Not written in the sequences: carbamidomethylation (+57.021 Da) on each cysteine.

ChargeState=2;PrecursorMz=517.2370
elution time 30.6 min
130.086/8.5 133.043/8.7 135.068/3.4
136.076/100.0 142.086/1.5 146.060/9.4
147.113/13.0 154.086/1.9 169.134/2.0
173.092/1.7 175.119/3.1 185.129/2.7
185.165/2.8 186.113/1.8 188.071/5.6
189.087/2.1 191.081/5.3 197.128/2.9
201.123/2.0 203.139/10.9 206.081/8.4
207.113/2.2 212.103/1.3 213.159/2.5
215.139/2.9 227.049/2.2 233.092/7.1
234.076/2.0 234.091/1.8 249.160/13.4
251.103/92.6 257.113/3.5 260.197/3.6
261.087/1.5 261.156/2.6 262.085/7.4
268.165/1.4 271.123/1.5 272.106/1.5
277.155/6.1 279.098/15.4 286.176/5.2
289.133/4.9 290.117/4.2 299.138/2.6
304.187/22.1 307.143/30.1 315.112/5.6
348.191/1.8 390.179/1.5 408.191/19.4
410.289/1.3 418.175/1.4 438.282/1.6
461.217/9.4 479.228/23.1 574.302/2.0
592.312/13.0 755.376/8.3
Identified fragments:
- 136.076: imm(Y)
- 251.103: a2
- 307.143: y2
- 479.228: y4
- 408.191: y3
- 279.098: b2
- 249.160: int(YI-CO)
- 592.312: y5
- 147.113: y1
- 461.217: y4-H2O
- 133.043: imm(C(cam))
- 130.086: y1-NH3
- 755.376: y6
- 262.085: int(TC)
- 277.155: int(YI)
- 286.176: int(IAT)
- 289.133: y2-H2O
- 290.117: y2-NH3
- 185.129: int(IA)
- 574.302: y5-H2O
- 348.191: int(YIA)
- 234.091: int(TC-CO)
- 173.092: int(AT)
- 261.087: b2-H2O
- 390.179: y3-H2O
- 268.165: int(IAT-H2O)
What it could be:
  DYYIATCK [0.99]
PTMs: only the fixed ones | Calculated monoisotopic mass: 1032.4586 Da | Error: +0.8 ppm | Share of listed intensity explained: 75% | Backbone bonds with an ion: 6 of 7 | Protein match: Complement C1r subcomponent (C1R, F6Z5L1) | Position in protein: 333-340 | Taxon: Equus caballus | Measured neutral mass: 1032.459 Da

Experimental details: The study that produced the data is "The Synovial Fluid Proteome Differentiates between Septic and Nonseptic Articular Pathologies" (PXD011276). Source organism: Equus caballus. Sample conditions: material: synovial fluid; health: osteochondrosis; extract: ProteoMiner low-abundance protein enrichment, on-bead tryptic digest. Enzyme used for proteolysis: trypsin. Tandem mass spectra were obtained on Q Exactive.